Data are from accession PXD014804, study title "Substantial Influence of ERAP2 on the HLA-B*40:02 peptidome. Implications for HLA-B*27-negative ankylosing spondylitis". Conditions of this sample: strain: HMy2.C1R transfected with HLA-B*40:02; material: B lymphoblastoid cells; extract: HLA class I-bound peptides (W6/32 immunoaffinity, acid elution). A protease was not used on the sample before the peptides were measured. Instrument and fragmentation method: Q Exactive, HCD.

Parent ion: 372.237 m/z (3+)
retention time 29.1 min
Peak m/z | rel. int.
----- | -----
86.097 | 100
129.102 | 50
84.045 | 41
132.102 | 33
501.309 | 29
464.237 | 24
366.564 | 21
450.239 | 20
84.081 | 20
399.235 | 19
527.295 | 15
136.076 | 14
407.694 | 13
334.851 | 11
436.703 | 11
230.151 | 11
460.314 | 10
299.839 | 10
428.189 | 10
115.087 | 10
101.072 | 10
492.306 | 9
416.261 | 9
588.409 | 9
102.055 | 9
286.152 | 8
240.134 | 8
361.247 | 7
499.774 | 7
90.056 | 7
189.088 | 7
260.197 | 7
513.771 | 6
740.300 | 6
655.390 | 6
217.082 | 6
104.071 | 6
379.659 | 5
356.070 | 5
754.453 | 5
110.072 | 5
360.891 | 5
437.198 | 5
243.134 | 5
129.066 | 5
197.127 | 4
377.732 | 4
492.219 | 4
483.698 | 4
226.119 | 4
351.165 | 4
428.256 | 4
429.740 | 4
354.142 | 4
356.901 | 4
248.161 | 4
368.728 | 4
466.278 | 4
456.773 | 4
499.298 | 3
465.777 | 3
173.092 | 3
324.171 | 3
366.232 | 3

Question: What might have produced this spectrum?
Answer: REIQKVTKL (confidence 99%)

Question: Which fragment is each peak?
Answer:
  84.045 immonium E-H2O
  84.081 immonium K-NH3
  86.097 immonium L/I
  101.072 immonium Q
  102.055 immonium E
  132.102 y1
  260.197 y2
  286.152 b2
  361.247 y3
  366.232 p-H2O+++
  366.564 p-NH3+++
  368.728 b6-H2O++
  377.732 b6++
  399.235 b3
  428.256 b7++
  460.314 y4
  492.306 b8++
  499.298 a4
  527.295 b4
  588.409 y5
  655.390 b5
  754.453 b6

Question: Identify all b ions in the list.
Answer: b2, b3, b4, b5, b6, b7 and b8.

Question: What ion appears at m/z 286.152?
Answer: The peak at m/z 286.152 is the ion b2, which here means the first 2 residues (RE), charge 1+.